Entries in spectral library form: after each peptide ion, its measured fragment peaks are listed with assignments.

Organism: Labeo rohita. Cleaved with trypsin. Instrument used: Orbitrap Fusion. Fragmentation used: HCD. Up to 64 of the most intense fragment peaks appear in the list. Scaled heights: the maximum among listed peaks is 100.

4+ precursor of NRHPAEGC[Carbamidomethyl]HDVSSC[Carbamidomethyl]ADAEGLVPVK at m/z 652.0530
102.054 13 immonium E
110.070 9 immonium H
129.101 29 y(1)-H2O
130.085 12 y(1)-NH3
133.042 17 immonium C(cam)
147.112 23 y(1)
159.075 14
169.133 13
173.477 51
175.118 16
186.086 18
187.070 13
197.127 13
201.086 10
343.232 100 y(3)
408.205 16 b(3)
442.300 11 y(4)
500.211 19
514.259 24
527.228 14
527.551 10
554.259 9
574.327 31
587.740 28 b(10)²⁺
598.573 11 b(16)³⁺
598.904 19 b(16)³⁺ iso1
599.788 13
612.403 48 y(6)
637.277 18 b(11)²⁺
642.841 19
643.335 23
671.788 16 b(12)-H2O²⁺
673.392 13
680.786 12 b(12)²⁺
681.297 13
698.341 11
704.321 23
706.309 17
706.799 10
715.300 23 b(13)-H2O²⁺
724.303 11 b(13)²⁺
730.414 74
741.445 24 y(7)
749.802 9
750.315 14
758.823 14
759.321 27
764.378 16
790.321 9
795.319 10 b(14)-H2O²⁺
801.404 22
804.319 13 b(14)²⁺
812.480 20 y(8)
817.398 12
829.483 28
897.354 33 b(16)²⁺
897.854 49 b(16)²⁺ iso1
927.504 19 y(9)
930.530 10
931.526 11
932.873 12 b(17)²⁺
987.547 20
988.550 24
1025.902 12 b(19)²⁺
Estimated probability: 0.99

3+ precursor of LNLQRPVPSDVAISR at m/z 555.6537
110.070 13
120.079 24
129.101 33
130.085 16
133.042 22
136.074 28
147.111 23
157.096 13
169.132 12
173.127 46
173.471 63
175.117 26 y(1)
183.111 24
185.089 10
200.138 19 a(2)
201.121 31
211.106 14 b(2)-NH3
218.149 13
228.132 40 b(2)
269.122 12
289.185 20
299.695 11
301.126 11
374.236 20
375.234 22 y(3)
388.740 10
402.267 13
422.727 13 y(8)²⁺
423.228 14 y(8)²⁺ iso1
446.269 34 y(4)
504.248 13
505.273 11
545.252 19
545.337 23 y(5)
573.311 10
598.386 46
598.832 10 y(11)²⁺
606.321 29
624.290 11
660.364 19 y(6)
662.864 32 y(12)²⁺
685.419 48
705.286 10
717.352 10
719.405 100 y(13)²⁺
735.366 24
736.360 11
747.392 29 y(7)
753.534 10
767.925 10
776.429 62 y(14)²⁺
782.417 17
783.450 14
793.493 14 a(7)
795.388 10
798.495 10
804.463 15 b(7)-NH3
815.357 33
821.491 24 b(7)
840.473 12
844.443 57 y(8)
865.309 21
893.479 10
1040.558 17 y(10)
Estimated probability: 0.99

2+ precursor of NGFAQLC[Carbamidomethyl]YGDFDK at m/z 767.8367
101.070 12 immonium Q
104.052 14
120.080 100 immonium F
129.101 34 y(1)-H2O
130.085 15 y(1)-NH3
136.074 66 immonium Y
144.075 13 a(2)
147.111 31 y(1)
159.090 14
171.111 11
172.070 47 b(2)
173.467 98
173.486 26
175.118 23
183.147 22
197.127 17
201.122 29
211.142 14
215.137 25
260.103 25
262.137 21 y(2)
274.118 23 int(LC[Carbamidomethyl])
289.095 11
302.111 17 b(3)-NH3
319.138 88 b(3)
373.146 14 b(4)-NH3
385.151 12
390.173 15 b(4)
402.177 15 int(QLC[Carbamidomethyl])
409.206 18 y(3)
455.220 12
494.257 24
524.231 19 y(4)
581.253 42 y(5)
606.302 13
609.308 23
677.333 15
680.325 22
684.325 12
736.368 13
744.315 36 y(6)
748.371 31
779.387 26
791.396 11
847.440 17
872.417 13
904.345 64 y(7)
960.513 12
962.517 35
1007.471 47
1017.426 84 y(8)
1020.526 13
1061.580 22
1120.562 13
1128.455 32 y(9)-NH3
1132.627 15
1145.483 29 y(9)
1161.583 11
1166.593 18
1172.522 12
1180.528 15
1216.517 71 y(10)
1217.555 57
1218.577 20
Estimated probability: 0.99

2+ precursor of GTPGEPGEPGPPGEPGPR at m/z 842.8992
120.080 60
129.101 15
147.111 10
155.080 14
173.460 32
173.479 100
175.118 10 y(1)
216.097 22
217.096 19
234.121 10
234.144 26
245.091 16
256.127 17 b(3)
262.117 52
272.170 14 y(2)
284.122 68 int(PGE)
349.151 27
368.227 9
424.178 17 b(5)-H2O
426.243 26 y(4)
442.184 10
459.193 9
480.747 13 y(10)²⁺
508.215 29
509.201 78
541.763 17
567.241 24 int(PGEPGE)
607.282 12
608.269 66
614.359 50
622.303 40 y(13)²⁺
632.236 9
669.286 10
700.367 16
721.349 21
725.311 11 b(8)
738.343 14
739.360 10
756.860 16
763.862 21 y(16)²⁺
764.361 29 y(16)²⁺ iso1
800.382 12
806.409 14 y(8)
821.412 12
822.404 25
834.395 9
835.361 10
863.421 10
936.441 24
945.429 9
960.485 98 y(10)
1010.439 9
1029.502 25
1037.489 36
1082.514 14
1146.523 9
1152.503 24
1191.521 11
1192.540 12
1209.535 87
1243.599 60 y(13)
1320.572 14
1337.604 10
1424.624 23
Estimated probability: 0.99

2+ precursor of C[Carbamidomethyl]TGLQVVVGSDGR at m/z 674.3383
101.070 6 immonium Q
110.070 8
120.080 6
129.101 11
130.085 6
133.042 11 a(1)
136.074 15
143.080 7
143.117 8
147.112 9
171.075 17
173.470 17
175.118 9 y(1)
189.068 12
199.179 21
202.080 5
227.173 9
232.139 39 y(2)
234.089 25 a(2)
242.148 7 int(LQ)
244.073 7 b(2)-H2O
251.101 6
262.083 36 b(2)
275.080 6
279.096 9
299.169 8 int(GLQ)
301.095 25 b(3)-H2O
319.105 64 b(3)
350.132 11
373.205 14
400.218 8 int(TGLQ)
404.193 28 a(4)
432.189 26 b(4)
434.197 8 y(4)
449.213 9
491.218 64 y(5)
543.222 6 b(5)-NH3
550.292 7
554.304 7
560.247 17 b(5)
590.285 74 y(6)
614.316 17
625.335 11
631.336 9
642.295 8
656.323 13
657.323 21
659.316 13 b(6)
665.329 7 precursor-H2O²⁺
689.353 100 y(7)
758.382 7 b(7)
788.420 82 y(8)
898.465 7 y(9)-H2O
899.456 20 y(9)-NH3
901.477 20
916.477 92 y(9)
918.461 8
1000.534 6
1005.468 6
1029.562 15 y(10)
1069.544 7
1086.580 60 y(11)
1102.485 5
1119.507 14
Estimated probability: 0.99